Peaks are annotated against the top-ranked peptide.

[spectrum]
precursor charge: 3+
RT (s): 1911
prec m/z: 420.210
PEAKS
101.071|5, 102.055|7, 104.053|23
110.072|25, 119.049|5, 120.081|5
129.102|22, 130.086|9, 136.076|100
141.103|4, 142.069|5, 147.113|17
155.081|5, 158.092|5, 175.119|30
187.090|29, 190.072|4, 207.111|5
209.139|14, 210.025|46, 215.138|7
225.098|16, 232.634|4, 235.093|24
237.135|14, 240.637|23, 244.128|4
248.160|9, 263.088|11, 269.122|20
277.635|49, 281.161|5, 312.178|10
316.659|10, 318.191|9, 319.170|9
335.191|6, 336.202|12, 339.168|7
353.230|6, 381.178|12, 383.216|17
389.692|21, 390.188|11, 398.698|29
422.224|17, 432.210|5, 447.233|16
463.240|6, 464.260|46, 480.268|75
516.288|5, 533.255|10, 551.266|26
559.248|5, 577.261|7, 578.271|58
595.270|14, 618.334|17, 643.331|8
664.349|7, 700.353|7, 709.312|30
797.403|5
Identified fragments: 102.055 = imm. E, 129.102 = y1-H2O, 130.086 = y1-NH3, 136.076 = imm. Y, 147.113 = y1, 244.128 = b2, 248.160 = y2, 335.191 = y3, 339.168 = y9 3+, 422.224 = y4, 432.210 = b4, 533.255 = y5-H2O, 551.266 = y5, 577.261 = b5-H2O, 595.270 = b5, 664.349 = y6
Potential peptides:
1. DKSTYIESSTK (99%)
Elemental formula: C53H87N13O22
Intensity explained: 25%
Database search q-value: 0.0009
Source protein: Putative lipid scramblase CLPTM1 (Clptm1, Q8VBZ3)
Precursor neutral mass: 1257.608 Da
Likely co-fragmented peptide: HVVQPGYPAHR, charge 3, m/z 420.89; its peaks: 175.119 = y1, 237.135 = b2, 312.178 = y2, 336.202 = b3, 383.216 = y3, 464.260 = b4, 480.268 = y4, 618.334 = b6, 643.331 = y5, 700.353 = y6, 797.403 = y7

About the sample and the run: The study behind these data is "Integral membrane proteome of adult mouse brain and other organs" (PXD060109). Organism(s): Mus musculus. Digestion of the proteins employed trypsin.